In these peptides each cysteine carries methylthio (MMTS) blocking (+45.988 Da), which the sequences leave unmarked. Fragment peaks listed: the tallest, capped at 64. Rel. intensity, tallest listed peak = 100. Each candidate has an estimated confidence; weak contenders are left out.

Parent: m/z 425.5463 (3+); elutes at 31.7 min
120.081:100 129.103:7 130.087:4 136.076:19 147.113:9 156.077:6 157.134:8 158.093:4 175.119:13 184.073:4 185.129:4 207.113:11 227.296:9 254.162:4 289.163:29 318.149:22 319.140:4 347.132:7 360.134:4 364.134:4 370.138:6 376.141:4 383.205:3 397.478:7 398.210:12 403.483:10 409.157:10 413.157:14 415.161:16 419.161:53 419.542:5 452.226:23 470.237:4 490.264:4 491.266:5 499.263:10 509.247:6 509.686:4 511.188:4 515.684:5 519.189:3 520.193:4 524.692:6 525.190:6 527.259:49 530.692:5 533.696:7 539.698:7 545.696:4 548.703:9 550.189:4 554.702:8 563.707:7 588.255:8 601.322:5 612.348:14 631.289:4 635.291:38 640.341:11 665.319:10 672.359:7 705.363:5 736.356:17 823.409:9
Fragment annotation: 175.12 y1 +R, 289.16 y3 +GG, 452.23 y4 +Y, 509.25 y5 +G, 635.29 y7 +GS[Dehydrated], 318.15 y7++, 254.16 b2 +RP, 383.21 b3 +E, 470.24 b4 +S, 527.26 b5 +G, 640.34 b6 +L, 823.41 b9 +GS[Dehydrated]G, 158.09 y1-NH3, 499.26 a5, 612.35 a6, 419.54 prec-H2O+++, 184.07 internal-GS[Dehydrated]G, 136.08 Imm-Y
Suggested sequence: RPESGLGS[Dehydrated]GYGGR - fairly confident, 85%
Molecular formula: C53H83N19O18 | Mass error: +0.6 ppm | Share of listed intensity explained: 37% | Backbone bonds with an ion: 9 of 12 | Observed mass: 1273.617 Da

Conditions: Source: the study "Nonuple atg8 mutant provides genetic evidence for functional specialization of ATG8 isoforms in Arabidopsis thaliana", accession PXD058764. Material from Arabidopsis thaliana was analysed. The digest was prepared with trypsin. Instrument: Orbitrap Exploris 480, HCD.